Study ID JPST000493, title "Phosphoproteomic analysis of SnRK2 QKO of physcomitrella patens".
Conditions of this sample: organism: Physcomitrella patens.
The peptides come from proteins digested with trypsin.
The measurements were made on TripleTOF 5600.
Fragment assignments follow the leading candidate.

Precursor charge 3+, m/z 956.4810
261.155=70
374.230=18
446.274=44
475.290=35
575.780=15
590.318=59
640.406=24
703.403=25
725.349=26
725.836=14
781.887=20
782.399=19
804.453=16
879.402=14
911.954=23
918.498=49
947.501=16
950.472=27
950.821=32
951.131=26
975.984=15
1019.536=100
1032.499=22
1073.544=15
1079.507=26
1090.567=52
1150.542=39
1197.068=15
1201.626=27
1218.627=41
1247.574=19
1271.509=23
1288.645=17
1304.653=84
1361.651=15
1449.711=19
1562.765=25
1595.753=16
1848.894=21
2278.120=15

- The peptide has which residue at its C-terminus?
  Lysine (K)

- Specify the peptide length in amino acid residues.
  The peptide has 28 residues.

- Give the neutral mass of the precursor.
  2866.421 Da [(m/z − 1.00728) × 3].

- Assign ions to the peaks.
  261.155,y2 +NK
475.290,y4 +TI
590.318,y5 +D
703.403,y6 +L
804.453,y7 +T
918.498,y8 +N
1019.536,y9 +T
1090.567,y10 +A
1218.627,y11 +Q
950.472,b10
1079.507,b11 +E
1150.542,b12 +A
575.780,b12++
1449.711,b15 +LAD
725.349,b15++
1562.765,b16 +L
781.887,b16++
1848.894,b19 +SQA
1032.499,b21++ +TN
2278.120,b23 +TL
1197.068,b24++ +D
1073.544,y10-NH3
1201.626,y11-NH3
1288.645,y12-NH3
1361.651,y27-NH3++
950.821,parent-NH3+++

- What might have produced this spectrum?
    KTETAAGGYAEALADLSQATNTLDTINK: very strong, 99%

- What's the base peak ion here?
  m/z 1019.536 is assigned as y9, that is, the last 9 residues (TNTLDTINK), charge 1+.

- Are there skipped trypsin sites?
  1 (after K1).